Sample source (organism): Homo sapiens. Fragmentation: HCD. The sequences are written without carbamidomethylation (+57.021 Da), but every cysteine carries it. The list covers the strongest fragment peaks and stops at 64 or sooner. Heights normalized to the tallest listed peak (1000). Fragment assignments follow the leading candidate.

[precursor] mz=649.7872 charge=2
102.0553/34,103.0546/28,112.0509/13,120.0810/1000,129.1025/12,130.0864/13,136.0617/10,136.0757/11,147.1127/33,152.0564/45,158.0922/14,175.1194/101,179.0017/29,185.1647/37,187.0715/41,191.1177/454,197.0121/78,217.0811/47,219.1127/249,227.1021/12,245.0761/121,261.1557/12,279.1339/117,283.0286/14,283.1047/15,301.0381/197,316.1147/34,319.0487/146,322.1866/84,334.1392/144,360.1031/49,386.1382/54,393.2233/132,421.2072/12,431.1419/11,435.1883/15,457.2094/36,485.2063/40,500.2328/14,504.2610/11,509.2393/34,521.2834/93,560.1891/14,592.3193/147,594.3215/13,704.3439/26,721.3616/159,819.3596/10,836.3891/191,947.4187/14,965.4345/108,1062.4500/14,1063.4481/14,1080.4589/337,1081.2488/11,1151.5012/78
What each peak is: 102.0553 [immonium E], 120.0810 [immonium F], 158.0922 [y1-NH3], 175.1194 [y1], 187.0715 [int(AD)], 191.1177 [a2], 217.0811 [int(DE-CO)], 219.1127 [b2], 245.0761 [int(DE)], 316.1147 [int(ADE)], 322.1866 [y2], 334.1392 [b3], 360.1031 [int(DED)], 393.2233 [y3], 431.1419 [int(ADED)], 504.2610 [y4-NH3], 521.2834 [y4], 592.3193 [y5], 721.3616 [y6], 819.3596 [y7-NH3], 836.3891 [y7], 947.4187 [y8-H2O], 965.4345 [y8], 1062.4500 [y9-H2O], 1063.4481 [y9-H2O isotope], 1080.4589 [y9], 1151.5012 [y10]
Likeliest peptide: FADEDEAQAFR
Confidence in the match: near certain
Alternative assignments: none in contention
Formula: C56H79N15O21
Protein: Actin nucleation-promoting factor WAS (WAS, P42768)